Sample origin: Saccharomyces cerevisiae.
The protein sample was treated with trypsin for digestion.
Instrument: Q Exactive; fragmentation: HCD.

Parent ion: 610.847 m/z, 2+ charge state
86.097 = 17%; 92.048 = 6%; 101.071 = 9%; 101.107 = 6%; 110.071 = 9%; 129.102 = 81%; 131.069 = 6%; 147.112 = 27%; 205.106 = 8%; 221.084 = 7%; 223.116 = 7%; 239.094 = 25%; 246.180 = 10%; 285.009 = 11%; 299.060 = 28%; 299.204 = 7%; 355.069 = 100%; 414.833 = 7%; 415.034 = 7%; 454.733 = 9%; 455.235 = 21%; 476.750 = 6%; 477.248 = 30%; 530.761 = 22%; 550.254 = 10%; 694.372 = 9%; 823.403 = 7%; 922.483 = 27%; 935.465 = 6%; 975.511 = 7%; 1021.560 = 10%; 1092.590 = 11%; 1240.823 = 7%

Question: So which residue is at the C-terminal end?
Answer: K, that is, lysine.

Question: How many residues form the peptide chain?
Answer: The peptide is 11 residues long.

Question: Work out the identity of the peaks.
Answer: 147.112 = y1 +K; 246.180 = y2 +V; 694.372 = y6; 922.483 = y8 +VE; 1021.560 = y9 +V; 1092.590 = y10 +A; 299.204 = b3 +KAV; 975.511 = b9; 129.102 = y1-H2O; 101.107 = a1

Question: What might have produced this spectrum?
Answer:
  KAVVEFATEVK [99%]